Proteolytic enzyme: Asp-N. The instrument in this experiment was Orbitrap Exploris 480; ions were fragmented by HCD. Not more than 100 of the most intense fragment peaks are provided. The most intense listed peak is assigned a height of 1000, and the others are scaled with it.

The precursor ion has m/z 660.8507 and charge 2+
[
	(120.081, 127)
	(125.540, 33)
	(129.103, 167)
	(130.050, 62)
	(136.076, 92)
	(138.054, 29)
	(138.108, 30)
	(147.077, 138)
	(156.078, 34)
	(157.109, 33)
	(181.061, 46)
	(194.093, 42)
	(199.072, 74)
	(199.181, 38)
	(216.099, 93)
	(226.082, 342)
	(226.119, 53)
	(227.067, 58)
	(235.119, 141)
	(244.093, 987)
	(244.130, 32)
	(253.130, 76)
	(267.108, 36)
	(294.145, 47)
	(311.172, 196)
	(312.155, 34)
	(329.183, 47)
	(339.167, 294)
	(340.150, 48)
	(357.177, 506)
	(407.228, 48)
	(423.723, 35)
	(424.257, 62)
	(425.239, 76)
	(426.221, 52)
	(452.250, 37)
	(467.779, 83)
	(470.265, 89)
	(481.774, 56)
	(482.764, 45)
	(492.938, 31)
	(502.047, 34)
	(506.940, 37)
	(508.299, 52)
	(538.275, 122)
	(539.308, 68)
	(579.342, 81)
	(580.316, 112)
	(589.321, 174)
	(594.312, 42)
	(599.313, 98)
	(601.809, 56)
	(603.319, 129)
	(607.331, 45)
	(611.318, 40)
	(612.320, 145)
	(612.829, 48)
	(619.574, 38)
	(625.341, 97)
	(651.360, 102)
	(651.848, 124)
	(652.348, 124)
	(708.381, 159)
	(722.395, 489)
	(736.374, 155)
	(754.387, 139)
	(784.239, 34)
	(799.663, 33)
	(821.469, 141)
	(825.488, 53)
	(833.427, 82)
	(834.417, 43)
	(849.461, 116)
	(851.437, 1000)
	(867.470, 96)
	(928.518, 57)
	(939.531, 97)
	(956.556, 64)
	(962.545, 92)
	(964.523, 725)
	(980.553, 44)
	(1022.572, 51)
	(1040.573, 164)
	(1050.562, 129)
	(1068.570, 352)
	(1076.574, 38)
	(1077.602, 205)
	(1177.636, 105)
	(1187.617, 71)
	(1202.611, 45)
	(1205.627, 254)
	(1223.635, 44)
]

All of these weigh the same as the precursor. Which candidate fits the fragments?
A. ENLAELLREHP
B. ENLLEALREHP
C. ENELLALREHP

Final answer: B, ENLLEALREHP. Matched b and y ion counts: 14 for A, 17 for B and 13 for C.

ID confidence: 99%
Annotated peaks: 851.44 = y7, 244.09 = b2, 964.52 = y8, 357.18 = b3, 722.40 = y6, 1068.57 = b9, 226.08 = b2-18, 339.17 = b3-18, 1205.63 = b10, 1077.60 = y9, 1040.57 = a9, 235.12 = y2-18, 1050.56 = b9-18, 603.32 = b10^2+, 652.35 = p-18^2+ isotope, 651.85 = p-18^2+, 538.28 = y4, 1177.64 = a10, 651.36 = y5, 939.53 = b8, 216.10 = a2, 470.27 = b4, 833.43 = y7-18, 253.13 = y2, 1187.62 = b10-18, 539.31 = y9^2+, 227.07 = b2-17, 426.22 = y7^2+, 340.15 = b3-17, 329.18 = a3, 482.76 = y8^2+, 834.42 = y7-17, 594.31 = b10-18^2+, 452.25 = b4-18, 267.11 = internal EH